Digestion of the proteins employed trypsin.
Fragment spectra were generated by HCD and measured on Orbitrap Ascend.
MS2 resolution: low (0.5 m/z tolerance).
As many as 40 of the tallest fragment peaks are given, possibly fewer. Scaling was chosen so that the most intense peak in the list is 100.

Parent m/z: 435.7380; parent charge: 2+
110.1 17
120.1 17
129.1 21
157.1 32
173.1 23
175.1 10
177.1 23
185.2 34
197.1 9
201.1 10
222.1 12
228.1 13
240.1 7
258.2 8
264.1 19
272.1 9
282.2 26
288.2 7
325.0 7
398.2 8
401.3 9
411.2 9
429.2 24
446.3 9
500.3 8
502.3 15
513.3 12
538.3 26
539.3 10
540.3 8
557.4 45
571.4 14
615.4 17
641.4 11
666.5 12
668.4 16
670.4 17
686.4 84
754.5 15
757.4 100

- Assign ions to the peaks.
  282.2	y2
429.2	y3
557.4	y4
686.4	y5
757.4	y6
264.1	y2-18
411.2	y3-18
571.4	b5-18
157.1	a2
185.2	y1 or b2
668.4	b6-18 or y5-18
120.1	imm F

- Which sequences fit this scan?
  LAEQFPR[Label:13C(6)15N(4)]
Estimated confidence: confident
Alternatives: n/a